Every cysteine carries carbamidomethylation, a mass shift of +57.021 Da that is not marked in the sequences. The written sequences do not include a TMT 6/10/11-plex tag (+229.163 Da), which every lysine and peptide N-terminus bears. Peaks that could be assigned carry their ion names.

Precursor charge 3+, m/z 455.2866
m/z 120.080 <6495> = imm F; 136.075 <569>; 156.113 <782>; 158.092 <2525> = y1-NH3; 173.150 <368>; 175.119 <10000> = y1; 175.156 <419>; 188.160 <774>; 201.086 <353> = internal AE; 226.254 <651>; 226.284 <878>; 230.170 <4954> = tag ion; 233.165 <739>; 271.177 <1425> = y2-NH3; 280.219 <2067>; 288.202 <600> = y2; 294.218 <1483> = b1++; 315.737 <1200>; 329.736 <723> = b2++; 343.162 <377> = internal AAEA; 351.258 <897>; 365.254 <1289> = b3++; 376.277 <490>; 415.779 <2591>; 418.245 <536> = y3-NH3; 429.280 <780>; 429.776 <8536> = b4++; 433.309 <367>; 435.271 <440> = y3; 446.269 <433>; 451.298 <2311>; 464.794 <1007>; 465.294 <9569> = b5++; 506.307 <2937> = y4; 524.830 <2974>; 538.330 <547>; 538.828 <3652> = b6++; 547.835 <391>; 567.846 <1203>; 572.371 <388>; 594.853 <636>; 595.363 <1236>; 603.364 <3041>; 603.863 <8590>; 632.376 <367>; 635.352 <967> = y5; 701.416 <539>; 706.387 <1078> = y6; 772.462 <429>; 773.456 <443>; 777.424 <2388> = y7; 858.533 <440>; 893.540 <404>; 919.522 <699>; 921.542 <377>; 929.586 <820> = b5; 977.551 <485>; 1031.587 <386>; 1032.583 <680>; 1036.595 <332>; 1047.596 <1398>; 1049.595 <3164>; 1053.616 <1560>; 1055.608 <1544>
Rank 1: KAAEAFLR (very high)
Modifications: only the fixed ones; Calculated monoisotopic mass: 1362.8389 Da; Precursor mass error: -0.7 ppm; Cleavages seen: 7 of 7; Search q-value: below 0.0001; Source protein: Ribosome biogenesis protein BMS1 homolog (BMS1, Q14692); Species: Homo sapiens; Precursor neutral mass: 1362.838 Da

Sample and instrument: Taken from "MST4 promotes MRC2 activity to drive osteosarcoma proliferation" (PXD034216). The origin of the sample is Homo sapiens. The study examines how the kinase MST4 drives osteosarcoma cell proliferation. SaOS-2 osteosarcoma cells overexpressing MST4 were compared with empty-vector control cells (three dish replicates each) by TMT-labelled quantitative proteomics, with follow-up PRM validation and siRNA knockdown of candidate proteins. Cleavage enzyme: trypsin. Recorded with HCD fragmentation (instrument: Orbitrap Fusion).